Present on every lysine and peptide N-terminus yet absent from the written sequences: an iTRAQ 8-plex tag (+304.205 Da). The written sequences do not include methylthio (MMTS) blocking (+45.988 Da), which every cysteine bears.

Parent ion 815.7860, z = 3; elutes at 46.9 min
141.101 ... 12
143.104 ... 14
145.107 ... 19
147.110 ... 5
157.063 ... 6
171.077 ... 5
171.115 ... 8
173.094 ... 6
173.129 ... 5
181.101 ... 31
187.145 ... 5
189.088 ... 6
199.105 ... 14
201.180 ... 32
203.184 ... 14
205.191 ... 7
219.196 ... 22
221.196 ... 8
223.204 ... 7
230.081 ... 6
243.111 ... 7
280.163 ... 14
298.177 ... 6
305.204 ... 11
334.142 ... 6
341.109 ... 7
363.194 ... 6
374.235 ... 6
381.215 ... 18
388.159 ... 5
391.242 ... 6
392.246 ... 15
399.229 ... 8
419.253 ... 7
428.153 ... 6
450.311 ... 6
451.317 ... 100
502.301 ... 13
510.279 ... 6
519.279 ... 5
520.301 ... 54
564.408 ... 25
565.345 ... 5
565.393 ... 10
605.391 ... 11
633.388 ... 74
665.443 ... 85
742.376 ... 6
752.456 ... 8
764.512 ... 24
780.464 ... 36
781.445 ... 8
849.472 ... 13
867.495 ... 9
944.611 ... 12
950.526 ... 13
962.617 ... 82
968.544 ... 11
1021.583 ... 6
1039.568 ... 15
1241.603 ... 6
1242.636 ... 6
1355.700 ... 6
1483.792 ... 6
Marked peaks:
y1	451.317
y2	564.408
y3	665.443
y4	764.512
y6	962.617
b1	392.246
b2	520.301
b3	633.388
b4	780.464
b5	867.495
b6	968.544
b7	1039.568
b10	1355.700
y6-18	944.611
b2-18	502.301
b5-18	849.472
b6-18	950.526
a3	605.391
internal ST-18	171.077
internal TA	173.094
internal ST	189.088
internal NQ	243.111
internal PTV	298.177
Best hit: SQIFSTASDNQPTVTIK
Conf.: confident, 99%
Modified residues: only the fixed ones
Elemental formula: C93[13C]14H177N27[15N]2O35
Calculated monoisotopic mass: 2444.3372 Da
Error: -0.4 ppm
Intensity explained: 61%
Backbone bonds with an ion: 13 of 16
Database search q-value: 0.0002
Species: Homo sapiens
Measured neutral mass: 2444.336 Da

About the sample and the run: This one is from Homo sapiens. Recorded for this sample: strain: Calu-3; material: cells. The peptides come from proteins digested with trypsin. For these measurements the instrument was TripleTOF 5600.